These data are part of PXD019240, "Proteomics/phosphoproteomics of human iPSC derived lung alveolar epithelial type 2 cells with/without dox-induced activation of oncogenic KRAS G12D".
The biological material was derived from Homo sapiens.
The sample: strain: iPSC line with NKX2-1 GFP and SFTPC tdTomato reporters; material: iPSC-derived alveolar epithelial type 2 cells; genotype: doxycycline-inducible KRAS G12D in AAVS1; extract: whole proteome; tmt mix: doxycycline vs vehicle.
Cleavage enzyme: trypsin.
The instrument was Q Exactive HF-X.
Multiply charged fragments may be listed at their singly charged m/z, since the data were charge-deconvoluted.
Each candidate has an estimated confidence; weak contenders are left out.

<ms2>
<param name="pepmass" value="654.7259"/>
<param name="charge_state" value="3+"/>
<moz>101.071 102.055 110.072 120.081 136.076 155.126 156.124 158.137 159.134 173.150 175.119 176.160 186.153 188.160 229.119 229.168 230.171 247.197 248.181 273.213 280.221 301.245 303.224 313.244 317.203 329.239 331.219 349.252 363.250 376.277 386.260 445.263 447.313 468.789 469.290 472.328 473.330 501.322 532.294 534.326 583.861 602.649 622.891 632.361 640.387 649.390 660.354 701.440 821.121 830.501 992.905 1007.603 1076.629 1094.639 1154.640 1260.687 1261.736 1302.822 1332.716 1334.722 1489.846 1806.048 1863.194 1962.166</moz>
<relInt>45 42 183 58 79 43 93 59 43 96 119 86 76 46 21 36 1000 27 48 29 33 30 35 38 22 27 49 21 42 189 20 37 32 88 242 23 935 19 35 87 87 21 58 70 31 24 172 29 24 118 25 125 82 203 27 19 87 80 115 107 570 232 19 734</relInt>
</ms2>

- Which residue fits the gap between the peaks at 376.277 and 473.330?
  Measured gap 97.053 versus residue mass 97.053: a match to proline (P).

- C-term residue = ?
  Lysine [K].

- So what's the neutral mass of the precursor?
  The calculation (m/z − 1.00728) × 3 returns 1961.156 Da.

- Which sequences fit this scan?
  [TMT6plex]-TNSQPFK[TMT6plex]LDPK[TMT6plex] (almost certain)

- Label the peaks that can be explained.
  cleaved tag	230.17
y2	473.33
precursor	1962.17
b9	1489.85
y1	376.28
b4	660.35
int(PFK[TMT6plex]LD)	830.50
b7	1261.74
y7	1302.82
a4	632.36
immonium F	120.08
b1	331.22
immonium Q	101.07
b2	445.26
b3	532.29
a1	303.22
y4	701.44

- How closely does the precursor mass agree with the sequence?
  m/z calculated: 654.7258. Resulting error: +0.2 ppm.

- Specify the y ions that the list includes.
  y1, y2, y4 and y7.

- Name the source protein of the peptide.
  E3 ubiquitin-protein ligase Midline-1 (MID1, O15344), residues 481 to 491 (other genes whose proteins hold it: 1).

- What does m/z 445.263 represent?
  At m/z 445.263 the ion is b2, which denotes the first 2 residues (TN), charge 1+.